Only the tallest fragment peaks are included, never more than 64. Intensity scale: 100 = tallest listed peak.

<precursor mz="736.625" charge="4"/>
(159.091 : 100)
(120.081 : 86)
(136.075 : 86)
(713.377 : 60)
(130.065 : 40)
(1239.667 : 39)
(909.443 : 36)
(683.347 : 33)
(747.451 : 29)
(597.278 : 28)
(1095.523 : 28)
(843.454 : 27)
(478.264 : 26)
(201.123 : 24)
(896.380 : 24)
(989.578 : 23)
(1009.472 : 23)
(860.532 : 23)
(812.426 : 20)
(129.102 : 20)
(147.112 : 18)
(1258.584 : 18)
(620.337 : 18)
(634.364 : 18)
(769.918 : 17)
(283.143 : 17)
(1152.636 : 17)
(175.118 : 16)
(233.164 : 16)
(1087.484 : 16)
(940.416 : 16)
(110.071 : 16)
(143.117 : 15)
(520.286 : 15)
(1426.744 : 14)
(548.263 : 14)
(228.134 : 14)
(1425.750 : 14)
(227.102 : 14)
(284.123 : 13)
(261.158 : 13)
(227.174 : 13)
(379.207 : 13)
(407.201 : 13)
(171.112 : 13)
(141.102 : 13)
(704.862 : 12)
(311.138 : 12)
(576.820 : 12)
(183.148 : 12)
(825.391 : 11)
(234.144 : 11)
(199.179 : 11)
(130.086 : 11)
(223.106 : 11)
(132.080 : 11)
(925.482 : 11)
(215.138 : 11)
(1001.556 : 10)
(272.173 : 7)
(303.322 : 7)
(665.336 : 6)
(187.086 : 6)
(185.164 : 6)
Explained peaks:
y1 +K	147.112
y2 +S	234.144
y4 +PF	478.264
y5 +R	634.364
y6 +L	747.451
y7 +I	860.532
y8 +E	989.578
y9 +Y	1152.636
y9 2+	576.820
y10 +S	1239.667
y10 2+	620.337
y11 +W	1425.750
y11 2+	713.377
y12 2+ +L	769.918
y13 2+ +F	843.454
b4	407.201
b5 +I	520.286
b6 +Y	683.347
b8 +PE	909.443
b9 +W	1095.523
b9 2+	548.263
b10 +Y	1258.584
y1-H2O	129.102
y1-NH3	130.086
y11-NH3 2+	704.862
b6-H2O	665.336
a2	171.112
a4	379.207
internal-IL-CO	199.179
internal-PE	227.102
internal-IL	227.174
internal-FL-CO	233.164
internal-FL	261.158
internal-YF-CO	283.143
internal-YF	311.138
immonium H	110.071
immonium F	120.081
immonium Y	136.075
immonium W	159.091
y11 13C	1426.744
Top hit: TPAHIYPEWYFLWSYEILRPFSK [0.99]
Calculated monoisotopic mass: 2942.4796 Da; Intensity explained: 73%; Bonds covered: 17 of 22; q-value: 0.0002; Measured neutral mass: 2942.471 Da; Order not fixed by the main ion series: T1-H4, P7-E8, P20-F21

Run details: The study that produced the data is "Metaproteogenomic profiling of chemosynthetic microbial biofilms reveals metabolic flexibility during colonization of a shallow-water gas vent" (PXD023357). Sample conditions: organism: microbial mat metagenome (Epsilon- and Gammaproteobacteria); material: filamentous microbial biofilm; setting: shallow-water marine gas vent, about 3 m depth; extract: total protein, Laemmli buffer and urea, in-gel trypsin digest; method: label-free nanoLC-MS/MS, C18, Q Exactive HF, data-dependent acquisition. Proteolytic enzyme: trypsin.